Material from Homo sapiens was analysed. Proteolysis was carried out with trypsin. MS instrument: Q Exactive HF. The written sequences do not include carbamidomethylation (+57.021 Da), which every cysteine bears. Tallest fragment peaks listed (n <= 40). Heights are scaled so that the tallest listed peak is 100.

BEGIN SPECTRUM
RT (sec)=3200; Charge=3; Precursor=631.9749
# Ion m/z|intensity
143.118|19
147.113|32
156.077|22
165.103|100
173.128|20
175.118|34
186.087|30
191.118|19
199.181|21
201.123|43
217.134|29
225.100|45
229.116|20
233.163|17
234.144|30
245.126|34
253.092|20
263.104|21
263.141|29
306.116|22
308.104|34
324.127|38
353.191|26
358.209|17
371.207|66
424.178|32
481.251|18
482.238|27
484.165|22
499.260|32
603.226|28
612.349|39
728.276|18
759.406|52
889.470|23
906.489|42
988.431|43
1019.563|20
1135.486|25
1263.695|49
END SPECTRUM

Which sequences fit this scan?
FCADHPFLFFIQHSK
Match confidence: almost certain

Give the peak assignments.
- y1, 147.11
- int. PF-CO, 217.13
- y2, 234.14
- int. PF, 245.13
- int. DH, 253.09
- b2, 308.10
- int. ADH, 324.13
- y3-H2O, 353.19
- int. PFL, 358.21
- y3, 371.21
- y4-H2O, 481.25
- y4-NH3, 482.24
- y4, 499.26
- y5, 612.35
- b6, 728.28
- y6, 759.41
- y7-NH3, 889.47
- y7, 906.49
- b8, 988.43
- y8, 1019.56
- b9, 1135.49
- y10, 1263.70

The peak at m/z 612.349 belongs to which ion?
m/z 612.349: y5, the last 5 residues (IQHSK), charge 1+.

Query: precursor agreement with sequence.
Taking 631.9750 as the calculated m/z, the error equals -0.2 ppm.